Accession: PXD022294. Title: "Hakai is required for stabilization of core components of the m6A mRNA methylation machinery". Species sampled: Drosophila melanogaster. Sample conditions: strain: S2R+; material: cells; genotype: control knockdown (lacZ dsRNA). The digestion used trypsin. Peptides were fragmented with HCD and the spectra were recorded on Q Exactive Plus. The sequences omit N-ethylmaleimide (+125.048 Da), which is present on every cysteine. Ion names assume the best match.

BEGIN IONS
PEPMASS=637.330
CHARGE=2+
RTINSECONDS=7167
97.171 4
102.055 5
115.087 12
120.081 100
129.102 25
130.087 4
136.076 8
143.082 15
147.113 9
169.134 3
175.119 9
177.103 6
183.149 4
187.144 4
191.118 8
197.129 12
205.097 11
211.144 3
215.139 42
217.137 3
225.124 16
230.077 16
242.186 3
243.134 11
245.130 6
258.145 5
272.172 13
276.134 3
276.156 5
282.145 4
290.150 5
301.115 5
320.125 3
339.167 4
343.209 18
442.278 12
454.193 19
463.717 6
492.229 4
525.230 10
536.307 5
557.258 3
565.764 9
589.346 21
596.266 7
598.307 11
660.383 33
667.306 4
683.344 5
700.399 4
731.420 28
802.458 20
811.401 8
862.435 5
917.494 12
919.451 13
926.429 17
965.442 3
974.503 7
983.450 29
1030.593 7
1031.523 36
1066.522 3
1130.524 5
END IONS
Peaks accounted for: 175.119 = y1 +R | 272.172 = y2 +P | 343.209 = y3 +A | 442.278 = y4 +V | 589.346 = y5 +F | 660.383 = y6 +A | 731.420 = y7 +A | 802.458 = y8 +A | 974.503 = y10 +GD | 1031.523 = y11 +G | 243.134 = b2 +EL | 225.124 = b2-18 | 282.145 = b3-18 | 339.167 = b4-18 | 454.193 = b5-18 | 525.230 = b6-18 | 596.266 = b7-18 | 667.306 = b8-18 | 102.055 = a1 | 215.139 = a2 | 115.087 = internal-AA-28 | 143.082 = internal-AA | 230.077 = internal-GGD | 290.150 = internal-AAF | 301.115 = internal-GGDA | 120.081 = immonium F
Proposed peptide: ELGGDAAAFVAPR - 0.99
Modifications: none
Elemental formula: C56H88N16O18
Backbone bonds with an ion: 10 of 12
Species: Drosophila melanogaster
Observed mass: 1272.645 Da